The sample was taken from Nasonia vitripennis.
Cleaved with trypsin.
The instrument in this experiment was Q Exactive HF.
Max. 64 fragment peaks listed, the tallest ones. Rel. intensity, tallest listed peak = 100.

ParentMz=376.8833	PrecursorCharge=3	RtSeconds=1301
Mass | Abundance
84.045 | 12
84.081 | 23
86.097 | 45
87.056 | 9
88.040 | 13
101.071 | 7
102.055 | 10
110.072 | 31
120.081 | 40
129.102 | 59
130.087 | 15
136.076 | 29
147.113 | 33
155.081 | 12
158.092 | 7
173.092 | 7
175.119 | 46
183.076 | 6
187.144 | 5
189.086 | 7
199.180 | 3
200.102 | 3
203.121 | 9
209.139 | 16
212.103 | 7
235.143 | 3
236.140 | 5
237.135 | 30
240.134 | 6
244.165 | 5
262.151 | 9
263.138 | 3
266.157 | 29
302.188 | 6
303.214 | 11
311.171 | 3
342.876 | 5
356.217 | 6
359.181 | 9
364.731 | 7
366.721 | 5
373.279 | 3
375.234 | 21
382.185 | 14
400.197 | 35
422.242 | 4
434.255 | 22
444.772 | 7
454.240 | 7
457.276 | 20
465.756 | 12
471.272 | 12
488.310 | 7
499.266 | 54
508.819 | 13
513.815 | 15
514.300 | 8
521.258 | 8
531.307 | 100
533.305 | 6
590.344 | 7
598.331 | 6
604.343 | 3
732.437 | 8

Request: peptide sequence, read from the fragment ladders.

The precursor, m/z 376.8833 with charge state 3+, has neutral mass 1127.628 Da.

y ladder, read from the C-terminal end, beginning with water plus a proton (19.018):
y1 175.119: +156.101 = R
y2 303.214: +128.095 = K
y3 434.255: +131.041 = M
y4 531.307: +97.052 = P
Beyond the last y ion, up to the whole peptide (MH+): 597.33 = a stretch that the mass alone does not identify

b series, N-terminal residue first, counted from a proton (1.007):
b2 237.135: +236.128 = a mass that would fit H + V
b3 400.197: +163.062 = Y
b4 499.266: +99.069 = V
b5 598.331: +99.065 = V

The steps fix <236.128>YVVPMKR, where a mass stands for residues that they leave open.

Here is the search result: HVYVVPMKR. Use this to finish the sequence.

Gap 236.128 -> HV (236.127)
The whole peptide comes to 1127.627 Da, against 1127.628 measured.

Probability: 99%
Ion assignments:
84.081,immonium K-NH3
110.072,immonium H
136.076,immonium Y
158.092,y1-NH3
175.119,y1
209.139,a2
235.143,VY-CO internal
237.135,b2
263.138,VY internal
266.157,y4^2
303.214,y2
382.185,b3-H2O
400.197,b3
434.255,y3
471.272,a4
499.266,b4
531.307,y4
598.331,b5